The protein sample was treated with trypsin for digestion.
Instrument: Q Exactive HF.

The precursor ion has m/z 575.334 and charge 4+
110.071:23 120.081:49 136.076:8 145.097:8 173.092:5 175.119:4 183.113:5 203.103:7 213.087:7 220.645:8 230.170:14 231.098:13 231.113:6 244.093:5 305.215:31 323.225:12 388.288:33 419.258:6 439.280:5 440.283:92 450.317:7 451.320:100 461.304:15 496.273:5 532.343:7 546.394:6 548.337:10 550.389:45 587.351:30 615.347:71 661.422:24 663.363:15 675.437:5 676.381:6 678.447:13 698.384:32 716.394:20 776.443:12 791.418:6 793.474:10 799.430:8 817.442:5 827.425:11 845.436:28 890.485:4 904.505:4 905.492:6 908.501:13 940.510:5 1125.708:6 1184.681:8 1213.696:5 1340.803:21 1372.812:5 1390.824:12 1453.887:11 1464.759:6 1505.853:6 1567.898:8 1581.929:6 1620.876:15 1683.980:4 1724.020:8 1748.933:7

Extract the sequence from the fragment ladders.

The precursor has m/z 575.334 and charge 4+, which gives a neutral mass of 2297.307 Da.

y ladder, starting at 19.018 for water plus a proton, read from the C-terminus:
y1 451.320: +432.302 = K(+304.21)
y2 550.389: +99.069 = V
y3 678.447: +128.058 = Q
y4 793.474: +115.027 = D
y5 908.501: +115.027 = D
y6 1340.803: +432.302 = K(+304.21)
y7 1453.887: +113.084 = L/I
y9 1683.980: +230.093 = tentatively E + T, or M + V, order unknown
Subtract the last y ion from the whole peptide (MH+): 614.33 = tentatively F + Y, after taking off the terminal +304.21, order unknown

Series: b; read from: N-terminus; start: a proton (1.007):
b2 615.347: +614.340 = tentatively F + Y, after taking off the terminal +304.21, order unknown
b3 716.394: +101.047 = T
b4 845.436: +129.042 = E
b6 1390.824: +545.388 = tentatively K(+304.21) + L/I, order unknown
b7 1505.853: +115.029 = D
b8 1620.876: +115.023 = D
b9 1748.933: +128.057 = Q
From the last b ion up to MH+ less water: 531.37 = tentatively K(+304.21) + V, order unknown

What the steps support is <614.340>TELK(tmtpro)DDQVK(tmtpro); they leave the rest open. L stands for leucine or isoleucine, which have the same mass.

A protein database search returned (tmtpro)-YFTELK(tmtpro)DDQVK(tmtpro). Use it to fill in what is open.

614.340: (tmtpro)-YF, 614.339 by calculation
The peptide's calculated mass is 2297.309 Da.

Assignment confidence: 0.99
Matched peaks:
451.320 y1
550.389 y2
678.447 y3
793.474 y4
908.501 y5
1340.803 y6
1453.887 y7
1683.980 y9
615.347 b2
716.394 b3
845.436 b4
1390.824 b6
1505.853 b7
1620.876 b8
1748.933 b9
661.422 y3-NH3
776.443 y4-NH3
890.485 y5-H2O
698.384 b3-H2O
827.425 b4-H2O
940.510 b5-H2O
1372.812 b6-H2O
440.283 a1
587.351 a2
817.442 a4
203.103 internal-TE-CO
213.087 internal-TE-H2O
231.098 internal-TE
244.093 internal-DQ
546.394 internal-LK(tmtpro)
548.337 internal-K(tmtpro)D
663.363 internal-K(tmtpro)DD
675.437 internal-ELK(tmtpro)
791.418 internal-K(tmtpro)DDQ
120.081 F immonium
136.076 Y immonium
305.215 intact tag